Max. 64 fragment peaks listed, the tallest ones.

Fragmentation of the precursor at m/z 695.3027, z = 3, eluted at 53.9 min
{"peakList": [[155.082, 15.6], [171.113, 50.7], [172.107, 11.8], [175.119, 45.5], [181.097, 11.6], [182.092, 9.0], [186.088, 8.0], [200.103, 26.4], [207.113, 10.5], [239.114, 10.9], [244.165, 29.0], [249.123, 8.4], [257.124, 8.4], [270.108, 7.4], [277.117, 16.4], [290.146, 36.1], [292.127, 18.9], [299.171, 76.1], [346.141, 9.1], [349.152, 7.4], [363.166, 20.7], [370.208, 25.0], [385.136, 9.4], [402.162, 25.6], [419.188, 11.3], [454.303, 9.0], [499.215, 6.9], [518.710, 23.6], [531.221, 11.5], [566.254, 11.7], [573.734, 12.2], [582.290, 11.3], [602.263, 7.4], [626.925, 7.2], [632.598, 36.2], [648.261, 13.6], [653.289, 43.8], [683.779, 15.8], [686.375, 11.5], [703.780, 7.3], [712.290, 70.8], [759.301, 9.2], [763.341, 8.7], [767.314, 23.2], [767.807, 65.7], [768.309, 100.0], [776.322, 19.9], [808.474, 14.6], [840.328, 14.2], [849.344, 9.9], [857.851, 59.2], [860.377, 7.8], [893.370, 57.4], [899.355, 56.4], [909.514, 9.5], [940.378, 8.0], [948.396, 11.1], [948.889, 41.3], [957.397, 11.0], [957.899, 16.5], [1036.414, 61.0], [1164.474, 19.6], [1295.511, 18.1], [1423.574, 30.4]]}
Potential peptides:
1. GIQAYQGAMQHMDSFEDR - near certain, 99%
Mods: none | Chemical formula: C87H130N26O30S2 | Theoretical neutral mass: 2082.8888 Da | Explained intensity: 81% | Cleavages seen: 16 of 17 | Order not shown by the fragments: G1-I2
Peak assignments: 175.119 [y1], 290.146 [y2], 419.188 [y3], 566.254 [y4], 653.289 [y5], 768.309 [y6], 899.355 [y7], 1036.414 [y8], 518.710 [y8^2+], 1164.474 [y9], 1295.511 [y10], 648.261 [y10^2+], 683.779 [y11^2+], 1423.574 [y12], 712.290 [y12^2+], 776.322 [y13^2+], 857.851 [y14^2+], 893.370 [y15^2+], 957.397 [y16^2+], 171.113 [b2], 299.171 [b3], 370.208 [b4], 402.162 [y3-17], 573.734 [y9-18^2+], 703.780 [y12-17^2+], 767.314 [y13-18^2+], 767.807 [y13-17^2+], 849.344 [y14-17^2+], 948.396 [y16-18^2+], 948.889 [y16-17^2+], 172.107 [int QA-28], 186.088 [int QG], 200.103 [int QA], 249.123 [int FE-28], 257.124 [int QGA], 277.117 [int FE], 292.127 [int YQ], 349.152 [int YQG], 363.166 [int QAY], 957.899 [y16^2+ 13C]
Apparently also in the isolation window: LETHTPAWPLPK/2 at m/z 695.38, with 244.165 [y2], 454.303 [y4], 582.290 [b5], 808.474 [y7], 909.514 [y8]

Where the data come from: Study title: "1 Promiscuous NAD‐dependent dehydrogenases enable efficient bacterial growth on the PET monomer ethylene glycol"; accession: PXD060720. The sample material stems from Paracoccus denitrificans SD1. Experimental condition: material: cells. The digesting enzyme was trypsin. These are HCD spectra acquired on Orbitrap Exploris 480.